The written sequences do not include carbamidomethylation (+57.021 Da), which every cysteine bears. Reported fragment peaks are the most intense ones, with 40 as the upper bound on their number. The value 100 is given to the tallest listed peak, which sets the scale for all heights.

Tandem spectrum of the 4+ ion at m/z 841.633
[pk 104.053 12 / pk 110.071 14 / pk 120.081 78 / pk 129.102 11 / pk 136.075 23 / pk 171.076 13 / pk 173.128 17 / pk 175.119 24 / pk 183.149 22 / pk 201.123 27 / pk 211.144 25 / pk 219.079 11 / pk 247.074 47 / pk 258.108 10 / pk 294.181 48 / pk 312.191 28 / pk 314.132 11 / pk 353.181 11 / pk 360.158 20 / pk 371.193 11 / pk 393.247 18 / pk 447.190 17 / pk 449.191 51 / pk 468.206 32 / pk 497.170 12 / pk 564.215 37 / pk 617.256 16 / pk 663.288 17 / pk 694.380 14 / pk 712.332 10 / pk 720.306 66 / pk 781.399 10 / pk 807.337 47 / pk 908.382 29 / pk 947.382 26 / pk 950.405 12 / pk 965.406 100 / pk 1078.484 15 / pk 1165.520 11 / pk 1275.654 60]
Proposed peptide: MDISSTISDFM[Oxidation]SPGPTDLLSSSLGTSGVDCNR (fairly high)
Mods: oxidation on M11 | Theoretical neutral mass: 3362.4952 Da | Intensity explained: 68% | Bonds covered: 14 of 31 | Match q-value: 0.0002 | From protein: Basic helix-loop-helix ARNT-like protein 1 (BMAL1, O00327)
Identified fragments: {"104.053": "imm M", "120.081": "imm F", "173.128": "internal IS-CO", "175.119": "y1", "201.123": "internal IS", "219.079": "a2", "247.074": "b2", "314.132": "internal PTD", "353.181": "internal PGPT", "360.158": "b3", "447.190": "b4", "449.191": "y3", "468.206": "internal PGPTD", "497.170": "internal SDFM[Oxidation]", "564.215": "y4", "617.256": "b6-H2O", "663.288": "y5", "720.306": "y6", "807.337": "y7", "908.382": "y8", "950.405": "b9", "965.406": "y9", "1078.484": "y10", "1165.520": "y11"}

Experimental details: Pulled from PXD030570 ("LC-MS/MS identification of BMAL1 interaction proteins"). Sample organism: Homo sapiens. Enzyme used for proteolysis: trypsin. MS2 spectra: HCD, acquired on Q Exactive.